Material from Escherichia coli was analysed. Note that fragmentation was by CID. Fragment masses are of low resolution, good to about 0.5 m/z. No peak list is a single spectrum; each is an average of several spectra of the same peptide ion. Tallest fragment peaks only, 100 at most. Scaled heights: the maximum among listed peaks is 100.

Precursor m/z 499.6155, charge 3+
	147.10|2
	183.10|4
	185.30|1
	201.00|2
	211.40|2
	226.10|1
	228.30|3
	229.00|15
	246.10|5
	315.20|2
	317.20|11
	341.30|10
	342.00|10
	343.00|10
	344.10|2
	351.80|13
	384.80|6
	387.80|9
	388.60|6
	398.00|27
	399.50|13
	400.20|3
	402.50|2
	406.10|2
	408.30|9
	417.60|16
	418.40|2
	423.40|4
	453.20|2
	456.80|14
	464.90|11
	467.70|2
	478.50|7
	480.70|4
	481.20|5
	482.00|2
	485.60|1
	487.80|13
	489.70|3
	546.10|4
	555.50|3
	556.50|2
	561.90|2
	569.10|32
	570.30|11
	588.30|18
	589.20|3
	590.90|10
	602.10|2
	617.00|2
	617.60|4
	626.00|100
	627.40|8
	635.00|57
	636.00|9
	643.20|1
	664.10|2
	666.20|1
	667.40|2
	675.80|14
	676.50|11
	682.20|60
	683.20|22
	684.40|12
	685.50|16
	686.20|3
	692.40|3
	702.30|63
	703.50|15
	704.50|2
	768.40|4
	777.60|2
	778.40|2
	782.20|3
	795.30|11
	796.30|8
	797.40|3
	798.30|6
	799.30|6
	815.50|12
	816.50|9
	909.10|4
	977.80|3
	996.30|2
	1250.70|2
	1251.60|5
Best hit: IDPNELLNSLAAVK
Assignment confidence: 99%
Formula: C66H113N17O22; Explained intensity: 61%; Order not fixed by the main ion series: P3-E5, L10-A11
Marked peaks:
  626.00 b12(2+) or y12-H2O(2+)
  702.30 y7
  682.20 b6
  635.00 y12(2+)
  569.10 b5
  398.00 b7(2+)
  683.20 b6 M+1
  588.30 y6
  229.00 b2
  675.80 b13(2+)
  351.80 y7(2+)
  815.50 y8
  464.90 y9(2+)
  795.30 b7
  317.20 y3
  590.90 b11(2+)
  408.30 y8(2+)
  246.10 y2
  1251.60 b12
  489.70 b9-H2O(2+)
  692.40 y13(2+)
  589.20 y6 M+1
  996.30 b9
  147.10 y1